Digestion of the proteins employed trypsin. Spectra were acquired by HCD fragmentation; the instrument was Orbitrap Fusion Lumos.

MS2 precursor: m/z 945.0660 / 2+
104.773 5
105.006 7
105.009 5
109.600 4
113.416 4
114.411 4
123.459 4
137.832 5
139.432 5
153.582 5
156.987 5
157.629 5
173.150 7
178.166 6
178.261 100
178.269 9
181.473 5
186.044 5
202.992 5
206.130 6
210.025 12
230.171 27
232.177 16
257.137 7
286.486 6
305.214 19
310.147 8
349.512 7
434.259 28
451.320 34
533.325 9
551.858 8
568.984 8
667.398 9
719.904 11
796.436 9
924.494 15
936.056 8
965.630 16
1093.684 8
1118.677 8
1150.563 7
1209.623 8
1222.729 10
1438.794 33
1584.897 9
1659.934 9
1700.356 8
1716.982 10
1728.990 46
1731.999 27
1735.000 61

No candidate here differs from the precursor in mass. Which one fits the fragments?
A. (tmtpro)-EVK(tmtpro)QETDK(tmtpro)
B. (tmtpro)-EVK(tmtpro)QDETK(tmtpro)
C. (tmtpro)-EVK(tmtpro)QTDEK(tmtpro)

Option: A; peptide: (tmtpro)-EVK(tmtpro)QETDK(tmtpro).

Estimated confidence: 99%
Annotated peaks:
451.320 → y(1)
667.398 → y(3)
796.436 → y(4)
924.494 → y(5)
434.259 → b(1)
533.325 → b(2)
965.630 → b(3)
1093.684 → b(4)
1222.729 → b(5)
1438.794 → b(7)
719.904 → b(7)^2+
936.056 → parent-H2O^2+
305.214 → cleaved tag